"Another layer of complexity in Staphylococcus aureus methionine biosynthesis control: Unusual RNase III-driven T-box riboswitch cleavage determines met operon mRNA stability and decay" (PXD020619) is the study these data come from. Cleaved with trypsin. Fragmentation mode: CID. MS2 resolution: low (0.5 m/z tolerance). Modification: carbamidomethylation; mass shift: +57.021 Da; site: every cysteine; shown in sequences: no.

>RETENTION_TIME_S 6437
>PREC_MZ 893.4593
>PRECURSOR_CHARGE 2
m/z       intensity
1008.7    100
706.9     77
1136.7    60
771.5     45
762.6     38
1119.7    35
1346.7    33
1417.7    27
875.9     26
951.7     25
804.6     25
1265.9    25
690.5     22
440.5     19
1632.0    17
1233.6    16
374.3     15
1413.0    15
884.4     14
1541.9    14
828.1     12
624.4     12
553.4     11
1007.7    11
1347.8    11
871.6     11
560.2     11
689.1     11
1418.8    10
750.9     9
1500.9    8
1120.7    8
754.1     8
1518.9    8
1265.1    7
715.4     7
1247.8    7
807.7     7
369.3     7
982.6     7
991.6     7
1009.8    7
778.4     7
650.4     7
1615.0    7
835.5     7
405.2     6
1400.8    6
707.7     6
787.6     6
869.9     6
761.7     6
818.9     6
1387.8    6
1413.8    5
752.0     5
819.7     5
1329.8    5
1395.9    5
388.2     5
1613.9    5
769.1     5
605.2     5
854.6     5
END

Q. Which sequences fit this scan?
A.
1. MLEFEQGFNHLATLK[+8.0142] (very strong)

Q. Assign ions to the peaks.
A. y3 at 369.3, y4 at 440.5, y5 at 553.4, y6 at 690.5, y7 at 804.6, y8 at 951.7, y9 at 1008.7, y10 at 1136.7, y11 at 1265.9, y12 at 1413.0, y12^2+ at 706.9, y13 at 1541.9, y13^2+ at 771.5, y14^2+ at 828.1, b3 at 374.3, b5 at 650.4, b6 at 778.4, b7 at 835.5, b8 at 982.6, b10 at 1233.6, b11 at 1346.7, b12 at 1417.7, b13 at 1518.9, b14 at 1632.0, y7-NH3 at 787.6, y9-NH3 at 991.6, y10-NH3 at 1119.7, y11-H2O at 1247.8, y12-NH3 at 1395.9, y13-H2O^2+ at 762.6, b11-NH3 at 1329.8, b12-NH3 at 1400.8, b13-H2O at 1500.9, b14-H2O at 1613.9, b14-NH3 at 1615.0, precursor-H2O^2+ at 884.4, y9 iso1 at 1009.8, y10-NH3 iso1 at 1120.7, b11 iso1 at 1347.8, y12 iso1 at 1413.8, b12 iso1 at 1418.8

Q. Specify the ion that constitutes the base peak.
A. m/z 1008.7: y9, the last 9 residues (GFNHLATLK), charge 1+.

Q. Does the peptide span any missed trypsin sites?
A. No site was missed.